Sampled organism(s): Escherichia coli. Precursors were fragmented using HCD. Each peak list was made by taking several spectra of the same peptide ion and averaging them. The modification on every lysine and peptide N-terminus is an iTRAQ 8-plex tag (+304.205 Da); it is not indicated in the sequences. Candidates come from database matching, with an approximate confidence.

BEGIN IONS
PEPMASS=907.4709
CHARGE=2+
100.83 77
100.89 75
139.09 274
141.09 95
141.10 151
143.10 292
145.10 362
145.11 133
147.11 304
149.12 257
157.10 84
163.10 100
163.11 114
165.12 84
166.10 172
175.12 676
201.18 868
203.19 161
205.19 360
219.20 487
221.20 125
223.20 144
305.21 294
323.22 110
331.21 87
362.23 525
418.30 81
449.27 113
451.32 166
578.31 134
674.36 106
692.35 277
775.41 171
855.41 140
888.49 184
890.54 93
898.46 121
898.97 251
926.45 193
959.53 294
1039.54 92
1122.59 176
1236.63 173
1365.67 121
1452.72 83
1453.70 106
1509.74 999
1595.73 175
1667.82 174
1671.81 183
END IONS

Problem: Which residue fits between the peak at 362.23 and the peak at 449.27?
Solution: The observed gap, 87.04, agrees with the residue mass of serine (S), 87.03.

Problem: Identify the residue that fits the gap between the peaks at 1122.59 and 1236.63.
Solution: The residue matching the gap of 114.04 is asparagine (N), residue mass 114.04.

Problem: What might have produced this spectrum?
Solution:
1. GSENYALTTNQGVR: high, 99%

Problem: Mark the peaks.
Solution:
| m/z | ion |
|---|---|
| 175.12 | y1 |
| 362.23 | b1 |
| 959.53 | y9 |
| 305.21 | intact tag |
| 692.35 | b4 |
| 898.97 | p-NH3 2+ |
| 926.45 | b6 |
| 888.49 | y8 |
| 1122.59 | y10 |
| 1236.63 | y11 |
| 775.41 | y7 |
| 855.41 | b5 |
| 578.31 | b3 |
| 898.46 | p-H2O 2+ |
| 1365.67 | y12 |
| 449.27 | b2 |
| 1453.70 | y13 isotope |
| 674.36 | y6 |
| 1039.54 | b7 |
| 331.21 | y3 |
| 1452.72 | y13 |

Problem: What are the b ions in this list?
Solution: b1, b2, b3, b4, b5, b6 and b7.